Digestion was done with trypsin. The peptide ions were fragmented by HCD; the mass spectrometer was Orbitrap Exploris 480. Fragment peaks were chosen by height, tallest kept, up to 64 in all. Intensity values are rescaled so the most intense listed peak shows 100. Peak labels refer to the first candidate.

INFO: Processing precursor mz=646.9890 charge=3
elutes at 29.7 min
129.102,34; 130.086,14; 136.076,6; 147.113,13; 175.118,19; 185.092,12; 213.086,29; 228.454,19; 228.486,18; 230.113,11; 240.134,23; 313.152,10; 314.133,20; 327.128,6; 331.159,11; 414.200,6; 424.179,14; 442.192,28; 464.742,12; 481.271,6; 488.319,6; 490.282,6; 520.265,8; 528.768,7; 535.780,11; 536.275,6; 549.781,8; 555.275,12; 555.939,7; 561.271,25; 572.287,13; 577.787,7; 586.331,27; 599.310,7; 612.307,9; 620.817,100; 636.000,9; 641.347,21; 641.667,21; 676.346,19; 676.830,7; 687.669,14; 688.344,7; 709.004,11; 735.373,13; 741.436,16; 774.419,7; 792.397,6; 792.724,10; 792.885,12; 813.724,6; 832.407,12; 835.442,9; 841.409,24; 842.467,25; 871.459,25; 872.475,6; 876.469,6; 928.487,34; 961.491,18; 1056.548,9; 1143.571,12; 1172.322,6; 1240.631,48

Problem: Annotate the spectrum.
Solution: 175.118: y1 | 185.092: PS internal | 213.086: PD internal | 230.113: TQ internal | 240.134: b3-H2O | 313.152: QPS internal | 314.133: PDT internal | 414.200: TQPS internal | 442.192: PDTQ internal | 464.742: y9++ | 520.265: y10-NH3++ | 528.768: y10++ | 572.287: y11++ | 586.331: y5 | 612.307: y12-NH3++ | 620.817: y12++ | 676.346: y13-NH3++ | 735.373: y14++ | 774.419: y7 | 792.885: y15++ | 832.407: y16-H2O++ | 841.409: y16++ | 871.459: y8 | 928.487: y9 | 1056.548: y10 | 1143.571: y11 | 1240.631: y12

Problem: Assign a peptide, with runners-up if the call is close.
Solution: GSLPDTQPSQGPSTPKGER
Probability correct: 0.99

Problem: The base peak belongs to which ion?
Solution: At m/z 620.817: y12++, corresponding to the last 12 residues (PSQGPSTPKGER), charge 2+.